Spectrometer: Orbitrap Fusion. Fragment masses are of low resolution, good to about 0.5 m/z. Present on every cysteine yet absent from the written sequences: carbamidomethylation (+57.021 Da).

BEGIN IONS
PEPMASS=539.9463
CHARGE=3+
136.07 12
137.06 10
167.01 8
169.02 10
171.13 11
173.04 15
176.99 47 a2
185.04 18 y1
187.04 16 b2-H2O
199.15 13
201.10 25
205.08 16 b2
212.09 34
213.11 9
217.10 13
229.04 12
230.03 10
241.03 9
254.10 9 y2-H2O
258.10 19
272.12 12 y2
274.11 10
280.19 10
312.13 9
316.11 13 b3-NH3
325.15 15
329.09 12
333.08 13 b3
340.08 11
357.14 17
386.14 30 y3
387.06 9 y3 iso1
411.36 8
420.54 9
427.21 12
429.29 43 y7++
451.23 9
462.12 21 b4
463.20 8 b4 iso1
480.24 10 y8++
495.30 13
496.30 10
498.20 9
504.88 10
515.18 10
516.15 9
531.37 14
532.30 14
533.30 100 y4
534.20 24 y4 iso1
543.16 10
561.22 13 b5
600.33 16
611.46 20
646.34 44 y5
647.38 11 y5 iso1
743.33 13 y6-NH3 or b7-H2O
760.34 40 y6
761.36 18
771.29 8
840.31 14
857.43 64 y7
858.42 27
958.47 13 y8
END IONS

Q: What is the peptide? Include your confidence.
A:
#1 GFQEVVTPNIFNSR[+10.0083] | very strong

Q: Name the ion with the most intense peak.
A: The m/z 533.30 peak is y4, meaning the last 4 residues (FNSR), charge 1+.

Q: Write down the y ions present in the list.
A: y1, y2, y3, y4, y5, y6, y7 and y8.

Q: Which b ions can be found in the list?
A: b2, b3, b4 and b5.